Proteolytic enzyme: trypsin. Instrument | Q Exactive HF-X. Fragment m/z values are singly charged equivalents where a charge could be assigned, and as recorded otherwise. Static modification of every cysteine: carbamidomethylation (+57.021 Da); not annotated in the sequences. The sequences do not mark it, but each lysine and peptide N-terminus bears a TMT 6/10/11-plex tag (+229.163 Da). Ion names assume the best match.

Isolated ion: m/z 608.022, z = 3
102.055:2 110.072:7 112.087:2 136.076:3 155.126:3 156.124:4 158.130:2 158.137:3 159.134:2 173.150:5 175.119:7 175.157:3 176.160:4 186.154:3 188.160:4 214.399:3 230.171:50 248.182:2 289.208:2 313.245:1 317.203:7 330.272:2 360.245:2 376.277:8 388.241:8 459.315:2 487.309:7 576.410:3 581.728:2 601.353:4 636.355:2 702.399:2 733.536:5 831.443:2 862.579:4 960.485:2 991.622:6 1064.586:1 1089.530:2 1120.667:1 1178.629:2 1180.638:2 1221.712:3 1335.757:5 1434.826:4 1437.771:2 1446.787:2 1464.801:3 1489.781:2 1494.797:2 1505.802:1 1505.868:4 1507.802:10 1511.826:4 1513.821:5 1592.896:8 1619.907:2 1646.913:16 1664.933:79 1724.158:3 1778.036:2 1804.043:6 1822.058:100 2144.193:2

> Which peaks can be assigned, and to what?
- 376.277: y1
- 733.536: y2
- 862.579: y3
- 991.622: y4
- 1120.667: y5
- 1221.712: y6
- 1335.757: y7
- 1434.826: y8
- 1505.868: y9
- 317.203: b1
- 388.241: b2
- 487.309: b3
- 601.353: b4
- 702.399: b5
- 831.443: b6
- 960.485: b7
- 1089.530: b8
- 1446.787: b9
- 289.208: a1
- 360.245: a2
- 459.315: a3
- 1822.058: p
- 102.055: imm E
- 230.171: whole tag

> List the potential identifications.
- SAVNTEEEKK: firm

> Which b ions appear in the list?
b1, b2, b3, b4, b5, b6, b7, b8 and b9.

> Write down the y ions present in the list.
y1, y2, y3, y4, y5, y6, y7, y8 and y9.